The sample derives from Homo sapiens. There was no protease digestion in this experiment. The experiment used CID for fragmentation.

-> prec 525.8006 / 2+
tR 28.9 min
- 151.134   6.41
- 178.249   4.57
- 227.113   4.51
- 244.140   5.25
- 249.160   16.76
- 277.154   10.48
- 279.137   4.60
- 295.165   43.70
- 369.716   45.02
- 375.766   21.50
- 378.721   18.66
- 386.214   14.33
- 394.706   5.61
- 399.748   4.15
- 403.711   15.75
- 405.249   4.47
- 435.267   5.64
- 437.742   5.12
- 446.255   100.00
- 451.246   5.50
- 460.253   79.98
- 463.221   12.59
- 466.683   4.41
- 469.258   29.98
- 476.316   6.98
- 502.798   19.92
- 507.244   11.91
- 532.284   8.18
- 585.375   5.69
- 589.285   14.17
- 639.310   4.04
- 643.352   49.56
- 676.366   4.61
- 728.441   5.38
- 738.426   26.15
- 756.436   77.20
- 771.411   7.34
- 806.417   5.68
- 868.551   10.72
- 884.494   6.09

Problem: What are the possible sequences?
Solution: SRAAEKLYL, very high, 99%

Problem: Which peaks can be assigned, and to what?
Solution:
ion	m/z
b2-NH3+	227.113
b2+	244.140
y2-H2O+	277.154
y2+	295.165
b7-H2O++	369.716
b7++	378.721
b4+	386.214
KLY internal	405.249
b8-H2O++	451.246
b8++	460.253
b6+	643.352
a7+	728.441
b7-H2O+	738.426
b7+	756.436

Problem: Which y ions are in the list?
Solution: y2.

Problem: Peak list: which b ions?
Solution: b2, b4, b6, b7 and b8.

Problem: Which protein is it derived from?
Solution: Signal recognition particle 9 kDa protein (SRP9, P49458), residues 11 to 19.

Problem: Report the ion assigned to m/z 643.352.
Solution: The identity of the m/z 643.352 peak is b6+: the first 6 residues (SRAAEK), charge 1+.